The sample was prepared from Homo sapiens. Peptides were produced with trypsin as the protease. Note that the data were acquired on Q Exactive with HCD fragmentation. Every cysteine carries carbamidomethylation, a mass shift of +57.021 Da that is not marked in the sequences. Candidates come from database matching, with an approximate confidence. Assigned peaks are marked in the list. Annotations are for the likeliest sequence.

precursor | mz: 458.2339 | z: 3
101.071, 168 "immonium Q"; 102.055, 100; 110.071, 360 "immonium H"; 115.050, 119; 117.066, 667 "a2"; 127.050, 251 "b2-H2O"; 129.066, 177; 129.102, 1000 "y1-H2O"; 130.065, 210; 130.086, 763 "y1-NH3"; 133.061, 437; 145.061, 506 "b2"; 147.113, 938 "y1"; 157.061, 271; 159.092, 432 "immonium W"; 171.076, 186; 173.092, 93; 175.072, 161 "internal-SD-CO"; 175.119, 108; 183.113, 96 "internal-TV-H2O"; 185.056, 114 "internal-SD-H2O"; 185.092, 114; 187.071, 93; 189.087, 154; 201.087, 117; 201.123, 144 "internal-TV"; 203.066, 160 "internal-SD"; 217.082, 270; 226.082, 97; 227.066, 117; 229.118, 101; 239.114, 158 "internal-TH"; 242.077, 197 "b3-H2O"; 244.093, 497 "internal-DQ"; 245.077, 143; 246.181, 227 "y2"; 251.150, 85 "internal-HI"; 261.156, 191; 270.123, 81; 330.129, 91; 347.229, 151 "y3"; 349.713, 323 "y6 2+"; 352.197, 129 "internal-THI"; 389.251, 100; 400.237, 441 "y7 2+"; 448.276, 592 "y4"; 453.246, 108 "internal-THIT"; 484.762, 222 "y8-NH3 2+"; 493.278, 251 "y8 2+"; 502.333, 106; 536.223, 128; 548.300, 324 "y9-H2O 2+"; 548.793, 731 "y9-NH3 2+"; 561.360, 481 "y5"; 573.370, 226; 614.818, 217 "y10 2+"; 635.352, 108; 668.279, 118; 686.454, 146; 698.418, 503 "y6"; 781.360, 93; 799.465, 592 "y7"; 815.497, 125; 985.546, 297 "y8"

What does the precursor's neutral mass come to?
In daltons, 1371.680, from (m/z − 1.00728) × 3.

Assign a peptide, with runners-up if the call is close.
  GSDQWTHITTVK, probability 99%